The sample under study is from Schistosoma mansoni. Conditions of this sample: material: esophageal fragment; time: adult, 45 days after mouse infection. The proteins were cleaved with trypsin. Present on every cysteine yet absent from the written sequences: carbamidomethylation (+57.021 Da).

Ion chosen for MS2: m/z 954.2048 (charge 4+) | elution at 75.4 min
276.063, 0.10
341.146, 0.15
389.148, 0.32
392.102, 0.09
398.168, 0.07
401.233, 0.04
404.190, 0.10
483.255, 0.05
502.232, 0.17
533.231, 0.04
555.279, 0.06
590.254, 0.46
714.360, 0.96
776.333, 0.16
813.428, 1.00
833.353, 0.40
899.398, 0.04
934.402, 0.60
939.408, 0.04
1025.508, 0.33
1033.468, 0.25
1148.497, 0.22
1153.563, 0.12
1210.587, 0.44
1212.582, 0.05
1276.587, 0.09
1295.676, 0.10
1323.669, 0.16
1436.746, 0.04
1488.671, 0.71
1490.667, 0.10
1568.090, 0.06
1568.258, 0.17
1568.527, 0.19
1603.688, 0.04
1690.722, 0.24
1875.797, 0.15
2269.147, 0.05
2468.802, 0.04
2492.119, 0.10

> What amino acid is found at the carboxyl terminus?
Arginine (R).

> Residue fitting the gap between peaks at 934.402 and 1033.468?
Subtraction gives 99.066, which matches the residue mass of valine (V) (99.068).

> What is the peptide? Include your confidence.
IMRPTDVPDQGLLCDLLWSDPDKDVTGWGENDR (99%)

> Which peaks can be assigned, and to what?
813.43 = b7, 714.36 = b6, 1488.67 = y13, 934.40 = y8, 590.25 = y5, 1210.59 = b11, 833.35 = y7, 1025.51 = b9, 389.15 = internal LCD, 1033.47 = y9, 1690.72 = y15, 1148.50 = y10, 502.23 = internal LLCD, 776.33 = y6, 1323.67 = b12, 341.15 = internal PDQ, 1153.56 = b10, 276.06 = internal CD, 404.19 = y3, 1295.68 = a12, 1276.59 = y11, 398.17 = internal PDQG, 555.28 = internal PDKDV, 533.23 = y4, 1603.69 = y14, 401.23 = b3, 1436.75 = b13

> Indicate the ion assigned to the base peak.
m/z 813.428 is labelled b7, which refers to the first 7 residues (IMRPTDV), charge 1+.

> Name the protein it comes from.
Serine/threonine-protein phosphatase (Q3ZFF5), residues 189 to 221.

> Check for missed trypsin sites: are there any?
1; cleavage was missed after K23.